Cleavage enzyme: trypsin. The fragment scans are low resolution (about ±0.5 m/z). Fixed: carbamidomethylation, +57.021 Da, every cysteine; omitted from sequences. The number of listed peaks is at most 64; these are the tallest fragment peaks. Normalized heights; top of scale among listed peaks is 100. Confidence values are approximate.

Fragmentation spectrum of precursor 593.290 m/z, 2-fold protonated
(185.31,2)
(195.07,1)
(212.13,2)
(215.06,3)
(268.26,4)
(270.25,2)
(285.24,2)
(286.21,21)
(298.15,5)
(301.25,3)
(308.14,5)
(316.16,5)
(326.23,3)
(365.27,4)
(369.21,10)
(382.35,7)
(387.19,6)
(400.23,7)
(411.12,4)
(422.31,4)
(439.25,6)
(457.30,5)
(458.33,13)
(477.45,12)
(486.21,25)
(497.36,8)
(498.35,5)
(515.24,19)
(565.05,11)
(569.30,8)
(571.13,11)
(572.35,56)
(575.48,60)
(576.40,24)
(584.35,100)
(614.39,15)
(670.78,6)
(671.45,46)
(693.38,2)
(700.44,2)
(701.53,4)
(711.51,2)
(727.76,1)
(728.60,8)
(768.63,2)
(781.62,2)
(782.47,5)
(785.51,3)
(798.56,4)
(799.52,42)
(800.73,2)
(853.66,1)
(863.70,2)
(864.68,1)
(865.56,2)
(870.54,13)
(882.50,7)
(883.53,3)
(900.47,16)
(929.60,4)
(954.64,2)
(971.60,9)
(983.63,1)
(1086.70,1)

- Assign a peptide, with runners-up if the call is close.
  VDTAQVNGDTR[+10.0083] - near certain, 99%

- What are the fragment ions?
  185.31 is y1, 215.06 is b2, 268.26 is y2-H2O, 286.21 is y2, 298.15 is b3-H2O, 316.16 is b3, 369.21 is b4-H2O, 387.19 is b4, 400.23 is y7^2, 458.33 is y4, 477.45 is y9-H2O^2, 486.21 is y9^2, 497.36 is b5-H2O, 515.24 is b5, 572.35 is y5, 584.35 is prec-H2O^2, 614.39 is b6, 671.45 is y6, 728.60 is b7, 782.47 is y7-NH3, 785.51 is b8, 799.52 is y7, 870.54 is y8, 882.50 is b9-H2O, 900.47 is b9, 954.64 is y9-NH3, 971.60 is y9

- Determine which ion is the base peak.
  At m/z 584.35 the ion is prec-H2O^2, which denotes the whole peptide after loss of water.

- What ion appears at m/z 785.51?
  That's b8 at m/z 785.51, in other words the first 8 residues (VDTAQVNG), charge 1+.